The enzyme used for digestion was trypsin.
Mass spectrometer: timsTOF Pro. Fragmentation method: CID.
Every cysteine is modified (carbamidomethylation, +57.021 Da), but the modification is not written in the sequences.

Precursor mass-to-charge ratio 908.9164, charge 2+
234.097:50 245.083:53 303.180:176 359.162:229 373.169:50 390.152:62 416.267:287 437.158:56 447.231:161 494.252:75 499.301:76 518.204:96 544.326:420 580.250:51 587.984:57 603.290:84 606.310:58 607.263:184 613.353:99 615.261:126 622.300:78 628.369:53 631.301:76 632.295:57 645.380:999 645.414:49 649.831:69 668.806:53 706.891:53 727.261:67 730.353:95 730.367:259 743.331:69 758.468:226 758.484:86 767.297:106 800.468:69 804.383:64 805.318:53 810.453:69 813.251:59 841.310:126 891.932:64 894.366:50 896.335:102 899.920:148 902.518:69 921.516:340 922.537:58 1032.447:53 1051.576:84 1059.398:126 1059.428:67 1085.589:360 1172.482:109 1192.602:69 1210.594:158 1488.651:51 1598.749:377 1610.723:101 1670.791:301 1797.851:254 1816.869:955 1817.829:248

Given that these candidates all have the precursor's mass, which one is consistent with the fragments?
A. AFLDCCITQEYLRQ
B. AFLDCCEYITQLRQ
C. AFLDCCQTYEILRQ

The answer is AFLDCCEYITQLRQ, option B. Matched b and y ions by option: 9 for A, 15 for B and 9 for C.

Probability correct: 0.99
Annotated peaks:
y2	303.18
y3	416.27
y4	544.33
y5	645.38
y6	758.47
y7	921.52
y9	1210.59
y11^2	743.33
y12	1598.75
b4	447.23
b5	607.26
b6	767.30
b7	896.34
b8	1059.40
b9	1172.48
b13	1670.79
y9-H2O	1192.60
p-H2O^2	899.92
internal TQLR	499.30